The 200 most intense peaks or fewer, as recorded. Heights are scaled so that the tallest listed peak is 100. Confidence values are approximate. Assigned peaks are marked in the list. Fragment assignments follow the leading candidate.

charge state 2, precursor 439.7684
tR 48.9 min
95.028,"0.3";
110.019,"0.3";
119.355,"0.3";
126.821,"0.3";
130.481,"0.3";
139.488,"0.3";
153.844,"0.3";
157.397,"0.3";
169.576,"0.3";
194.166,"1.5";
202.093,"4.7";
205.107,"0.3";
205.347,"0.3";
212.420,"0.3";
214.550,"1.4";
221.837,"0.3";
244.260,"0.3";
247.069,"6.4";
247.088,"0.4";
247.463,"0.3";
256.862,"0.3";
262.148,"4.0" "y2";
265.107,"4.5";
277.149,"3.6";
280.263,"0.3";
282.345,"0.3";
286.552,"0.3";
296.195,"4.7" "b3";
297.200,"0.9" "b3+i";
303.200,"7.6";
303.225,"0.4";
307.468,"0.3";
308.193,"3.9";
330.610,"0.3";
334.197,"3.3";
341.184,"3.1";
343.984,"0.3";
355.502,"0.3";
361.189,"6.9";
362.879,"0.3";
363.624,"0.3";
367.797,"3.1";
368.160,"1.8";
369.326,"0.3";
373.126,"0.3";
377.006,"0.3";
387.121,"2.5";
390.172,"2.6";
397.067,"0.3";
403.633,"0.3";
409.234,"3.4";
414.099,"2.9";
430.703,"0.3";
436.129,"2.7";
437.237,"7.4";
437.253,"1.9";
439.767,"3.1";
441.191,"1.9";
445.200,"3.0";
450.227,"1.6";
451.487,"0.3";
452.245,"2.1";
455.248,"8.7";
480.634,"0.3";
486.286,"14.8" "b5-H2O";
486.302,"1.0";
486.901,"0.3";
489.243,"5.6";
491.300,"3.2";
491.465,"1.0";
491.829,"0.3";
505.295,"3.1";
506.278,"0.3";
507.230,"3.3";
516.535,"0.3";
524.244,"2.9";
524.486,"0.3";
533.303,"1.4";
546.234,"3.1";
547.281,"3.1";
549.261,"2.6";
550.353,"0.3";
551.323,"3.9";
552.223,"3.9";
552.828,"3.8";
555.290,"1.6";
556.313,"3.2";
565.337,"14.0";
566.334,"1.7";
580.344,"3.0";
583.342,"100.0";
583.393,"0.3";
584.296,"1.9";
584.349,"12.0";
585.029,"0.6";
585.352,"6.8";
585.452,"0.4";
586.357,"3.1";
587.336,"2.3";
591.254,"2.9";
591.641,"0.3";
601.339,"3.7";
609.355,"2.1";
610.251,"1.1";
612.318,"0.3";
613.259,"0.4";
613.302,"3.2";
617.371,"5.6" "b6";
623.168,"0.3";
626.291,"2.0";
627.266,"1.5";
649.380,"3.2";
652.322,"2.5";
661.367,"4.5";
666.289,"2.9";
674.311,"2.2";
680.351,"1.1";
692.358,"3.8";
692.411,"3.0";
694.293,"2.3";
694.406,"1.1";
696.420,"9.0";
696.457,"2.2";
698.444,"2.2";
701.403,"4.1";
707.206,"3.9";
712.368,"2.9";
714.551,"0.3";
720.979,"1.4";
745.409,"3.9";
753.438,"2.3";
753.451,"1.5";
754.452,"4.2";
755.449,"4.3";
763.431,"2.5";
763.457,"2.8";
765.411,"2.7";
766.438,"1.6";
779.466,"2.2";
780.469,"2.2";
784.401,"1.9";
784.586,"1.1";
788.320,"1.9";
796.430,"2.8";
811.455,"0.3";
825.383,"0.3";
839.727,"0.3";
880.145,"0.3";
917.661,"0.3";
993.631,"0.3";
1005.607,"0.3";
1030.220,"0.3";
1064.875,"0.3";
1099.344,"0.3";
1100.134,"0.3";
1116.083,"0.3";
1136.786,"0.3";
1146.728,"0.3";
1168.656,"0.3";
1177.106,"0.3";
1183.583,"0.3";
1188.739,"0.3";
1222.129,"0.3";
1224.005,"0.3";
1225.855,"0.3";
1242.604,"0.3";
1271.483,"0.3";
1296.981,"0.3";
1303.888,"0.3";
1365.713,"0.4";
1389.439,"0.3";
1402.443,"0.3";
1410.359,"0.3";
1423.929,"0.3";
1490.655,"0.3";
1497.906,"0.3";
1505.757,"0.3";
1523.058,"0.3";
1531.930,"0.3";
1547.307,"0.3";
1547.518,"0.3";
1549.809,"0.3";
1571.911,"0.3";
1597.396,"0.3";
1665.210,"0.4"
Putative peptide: VVPAHLSR
Confidence: moderate
Neutral mass: 877.522 Da

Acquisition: The biological material was derived from Homo sapiens. Proteomic and phosphoproteomic profiling of esophagogastric junction adenocarcinoma tumors and paired normal adjacent tissues from patients. The design supports tumor versus normal adjacent tissue comparisons and comparison of proteomic subtypes among tumors. Sample details: material: esophagogastric junction tissue. The digestion used trypsin. Spectrometer: autoflex.